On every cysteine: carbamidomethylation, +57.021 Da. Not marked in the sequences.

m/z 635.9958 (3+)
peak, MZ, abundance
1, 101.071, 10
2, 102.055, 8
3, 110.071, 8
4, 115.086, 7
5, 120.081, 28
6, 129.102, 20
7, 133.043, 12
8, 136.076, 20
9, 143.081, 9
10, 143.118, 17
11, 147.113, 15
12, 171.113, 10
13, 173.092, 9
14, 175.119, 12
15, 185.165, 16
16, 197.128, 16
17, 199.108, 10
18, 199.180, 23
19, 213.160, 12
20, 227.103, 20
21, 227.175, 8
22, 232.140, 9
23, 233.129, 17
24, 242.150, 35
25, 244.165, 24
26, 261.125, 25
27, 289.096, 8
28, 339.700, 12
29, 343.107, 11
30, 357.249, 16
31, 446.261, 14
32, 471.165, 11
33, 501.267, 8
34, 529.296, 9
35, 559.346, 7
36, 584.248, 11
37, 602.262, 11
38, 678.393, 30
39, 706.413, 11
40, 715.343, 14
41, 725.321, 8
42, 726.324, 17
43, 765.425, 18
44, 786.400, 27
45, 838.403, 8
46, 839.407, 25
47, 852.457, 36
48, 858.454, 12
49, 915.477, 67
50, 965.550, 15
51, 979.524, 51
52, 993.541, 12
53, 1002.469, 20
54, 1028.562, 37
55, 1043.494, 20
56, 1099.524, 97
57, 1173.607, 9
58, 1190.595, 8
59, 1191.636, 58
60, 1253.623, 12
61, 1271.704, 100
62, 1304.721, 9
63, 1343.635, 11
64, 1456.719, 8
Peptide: EACQLLPEISSPTVHPK
P(correct): 99%
Modifications: only the fixed ones
Elemental formula: C83H136N22O27S
Calculated mass: 1904.9666 Da
Bonds covered: 8 of 16
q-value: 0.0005
Source protein: Nuclear pore complex protein ELYSb (NbELYSb, W6JPR0)
Residues: 464-480
Observed mass: 1904.966 Da
Labelled peaks:
y1 +K	147.113
y2 +P	244.165
y6	678.393
y6 2+	339.700
y7 +S	765.425
y8 +S	852.457
y9 +I	965.550
y11 +PE	1191.636
y12 +L	1304.721
b5	602.262
b6 +L	715.343
y1-H2O	129.102
b3-H2O	343.107
b4-H2O	471.165
b5-H2O	584.248
a1	102.055
a2	173.092
imm. Q	101.071
imm. H	110.071
imm. C(cam)	133.043

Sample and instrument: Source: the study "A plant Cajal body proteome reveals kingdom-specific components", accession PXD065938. Sample: Nicotiana benthamiana. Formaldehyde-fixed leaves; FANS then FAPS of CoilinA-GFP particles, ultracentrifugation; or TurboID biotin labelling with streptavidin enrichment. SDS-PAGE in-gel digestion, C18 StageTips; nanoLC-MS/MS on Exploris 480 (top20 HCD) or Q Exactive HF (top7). Experimental condition: material: leaf nuclear fractions and isolated Cajal bodies; extract: fluorescence-activated sorted nuclei and particles, crosslink reversed; method: label-free, Orbitrap Exploris 480, top20 HCD; pooled peak list. Proteins were subjected to digestion with trypsin. These are deconvoluted peaks, so an ion of higher charge, the precursor included, can appear at its 1+ m/z.